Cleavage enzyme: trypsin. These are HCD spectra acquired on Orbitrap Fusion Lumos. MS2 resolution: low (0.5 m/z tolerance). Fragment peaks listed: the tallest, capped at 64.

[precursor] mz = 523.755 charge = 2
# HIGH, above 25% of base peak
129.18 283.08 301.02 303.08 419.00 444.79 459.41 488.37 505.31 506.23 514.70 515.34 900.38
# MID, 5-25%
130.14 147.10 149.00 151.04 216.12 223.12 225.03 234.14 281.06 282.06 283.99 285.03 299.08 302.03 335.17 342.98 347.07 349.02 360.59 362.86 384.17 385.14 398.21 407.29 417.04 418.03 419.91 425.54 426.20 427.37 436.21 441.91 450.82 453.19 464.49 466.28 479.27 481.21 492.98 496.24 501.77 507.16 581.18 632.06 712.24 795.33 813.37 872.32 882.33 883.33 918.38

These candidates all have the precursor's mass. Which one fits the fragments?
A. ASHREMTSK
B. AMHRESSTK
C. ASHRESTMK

A, peptide ASHREMTSK. The counts of b and y ions that match are 12 for A, 7 for B and 8 for C.

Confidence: almost certain, 99%
Labelled peaks: y1+ = 147.10, y2+ = 234.14, y3+ = 335.17, y4+ = 466.28, y7++ = 444.79, y8++ = 488.37, b5+ = 581.18, b6+ = 712.24, b7+ = 813.37, b8+ = 900.38, y1-H2O+ = 129.18, y2-H2O+ = 216.12, b7-H2O+ = 795.33, b8-H2O+ = 882.33, prec-H2O++ = 514.70